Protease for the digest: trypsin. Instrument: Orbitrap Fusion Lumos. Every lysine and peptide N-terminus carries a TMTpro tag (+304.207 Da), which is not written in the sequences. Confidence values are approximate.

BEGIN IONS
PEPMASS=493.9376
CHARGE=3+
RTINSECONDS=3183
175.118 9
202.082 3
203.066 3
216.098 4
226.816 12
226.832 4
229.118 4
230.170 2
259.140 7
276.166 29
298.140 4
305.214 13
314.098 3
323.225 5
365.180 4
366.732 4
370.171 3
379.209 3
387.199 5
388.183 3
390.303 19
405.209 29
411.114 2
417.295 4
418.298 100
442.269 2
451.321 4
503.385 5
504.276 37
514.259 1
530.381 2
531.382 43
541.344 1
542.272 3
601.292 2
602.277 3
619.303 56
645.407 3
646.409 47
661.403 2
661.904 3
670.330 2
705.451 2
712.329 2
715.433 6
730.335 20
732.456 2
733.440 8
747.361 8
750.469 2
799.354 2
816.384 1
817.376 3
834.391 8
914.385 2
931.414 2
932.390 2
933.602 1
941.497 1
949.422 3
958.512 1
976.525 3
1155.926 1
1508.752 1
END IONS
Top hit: LIDSQDVETR, 0.99
PTMs: only the fixed ones
Chemical formula: C56[13C]7H107N15[15N]2O23
Precursor error: +0.6 ppm
Explained intensity: 84%
Bond coverage: 9 of 9
Neutral mass: 1478.791 Da
Residues whose order the peaks leave open: none
Peak identities: y1 (175.12), y2 (276.17), y3 (405.21), y4 (504.28), y5 (619.30), y6 (747.36), y7 (834.39), y8 (949.42), b1 (418.30), b2 (531.38), b3 (646.41), b4 (733.44), b6 (976.53), y2-NH3 (259.14), y3-H2O (387.20), y3-NH3 (388.18), y5-H2O (601.29), y5-NH3 (602.28), y6-NH3 (730.34), y6-H2O^2 (365.18), y7-H2O (816.38), y8-H2O (931.41), y8-NH3 (932.39), b4-H2O (715.43), b6-H2O (958.51), a1 (390.30), a2 (503.39), int. DS (203.07), int. SQ (216.10), int. ID (229.12), cleaved tag (305.21)